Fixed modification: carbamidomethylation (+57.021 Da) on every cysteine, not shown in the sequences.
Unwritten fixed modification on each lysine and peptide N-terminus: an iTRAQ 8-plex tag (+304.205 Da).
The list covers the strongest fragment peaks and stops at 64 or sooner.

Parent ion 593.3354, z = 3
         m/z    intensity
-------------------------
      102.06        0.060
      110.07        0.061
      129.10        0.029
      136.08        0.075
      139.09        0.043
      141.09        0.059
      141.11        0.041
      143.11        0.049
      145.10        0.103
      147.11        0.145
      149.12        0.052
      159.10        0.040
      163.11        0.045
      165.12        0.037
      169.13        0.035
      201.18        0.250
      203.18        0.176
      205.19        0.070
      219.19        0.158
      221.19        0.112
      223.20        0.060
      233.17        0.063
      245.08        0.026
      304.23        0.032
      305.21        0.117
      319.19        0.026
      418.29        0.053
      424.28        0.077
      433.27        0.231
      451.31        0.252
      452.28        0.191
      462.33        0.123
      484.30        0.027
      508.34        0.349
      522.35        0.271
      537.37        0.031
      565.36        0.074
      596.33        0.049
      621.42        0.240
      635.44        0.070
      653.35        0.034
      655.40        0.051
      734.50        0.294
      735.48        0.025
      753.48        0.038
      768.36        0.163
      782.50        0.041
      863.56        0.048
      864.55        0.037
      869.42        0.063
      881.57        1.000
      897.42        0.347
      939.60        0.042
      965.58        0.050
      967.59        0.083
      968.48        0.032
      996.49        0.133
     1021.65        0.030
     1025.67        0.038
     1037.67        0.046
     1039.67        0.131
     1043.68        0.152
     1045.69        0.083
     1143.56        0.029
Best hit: QYGN(deam)EVFLAK (95%)
Modifications: deamidation on N4 | Chemical formula: C68[13C]14H128N18[15N]2O23 | Mass error: -1.6 ppm | Source protein: T-complex protein 1 subunit theta (CCT8, A0A452F2N4) | Position in protein: 172-181 | Measured neutral mass: 1776.984 Da
Peak annotations: 451.31 y1, 522.35 y2, 635.44 y3, 782.50 y4, 881.57 y5, 433.27 b1, 596.33 b2, 653.35 b3, 897.42 b5, 996.49 b6, 1143.56 b7, 864.55 y5-NH3, 869.42 a5, 102.06 imm E, 136.08 imm Y, 305.21 cleaved tag

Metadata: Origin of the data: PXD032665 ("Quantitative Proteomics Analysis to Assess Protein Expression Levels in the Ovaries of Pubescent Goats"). The origin of the sample is Capra hircus. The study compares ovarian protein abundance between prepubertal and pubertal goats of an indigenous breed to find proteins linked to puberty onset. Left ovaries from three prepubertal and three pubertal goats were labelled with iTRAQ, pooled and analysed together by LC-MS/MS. The sample: strain: Anhui white goat; material: ovary; itraq mix: prepubertal and pubertal ovaries. Protease used: trypsin. Spectra from Q Exactive HF.